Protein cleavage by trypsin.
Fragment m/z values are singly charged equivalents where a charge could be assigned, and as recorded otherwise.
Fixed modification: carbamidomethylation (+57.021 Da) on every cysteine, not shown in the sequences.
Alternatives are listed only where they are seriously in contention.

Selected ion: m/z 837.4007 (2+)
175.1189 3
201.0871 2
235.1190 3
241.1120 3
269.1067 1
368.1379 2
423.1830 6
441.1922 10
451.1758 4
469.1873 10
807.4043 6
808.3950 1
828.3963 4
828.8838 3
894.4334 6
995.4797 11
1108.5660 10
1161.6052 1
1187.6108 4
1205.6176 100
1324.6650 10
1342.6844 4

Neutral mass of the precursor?
1672.787 Da, obtained as 2 × (m/z − 1.00728).

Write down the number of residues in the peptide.
It contains 15 residues.

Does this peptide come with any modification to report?
None to report.

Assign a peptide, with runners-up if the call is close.
1) EAMHPLTSPYVTGDR - 99%

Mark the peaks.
{"175.1189": "y1", "807.4043": "y7", "894.4334": "y8", "995.4797": "y9", "1108.5660": "y10", "1205.6176": "y11", "1342.6844": "y12", "201.0871": "b2", "469.1873": "b4", "1187.6108": "y11-H2O", "1324.6650": "y12-H2O", "451.1758": "b4-H2O", "441.1922": "a4", "828.3963": "precursor-H2O++", "828.8838": "precursor-NH3++", "235.1190": "internal HP", "241.1120": "internal MH-CO", "269.1067": "internal MH"}

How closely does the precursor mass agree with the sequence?
Error in ppm: -0.6 (calculated m/z 837.4012).

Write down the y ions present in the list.
y1, y7, y8, y9, y10, y11 and y12.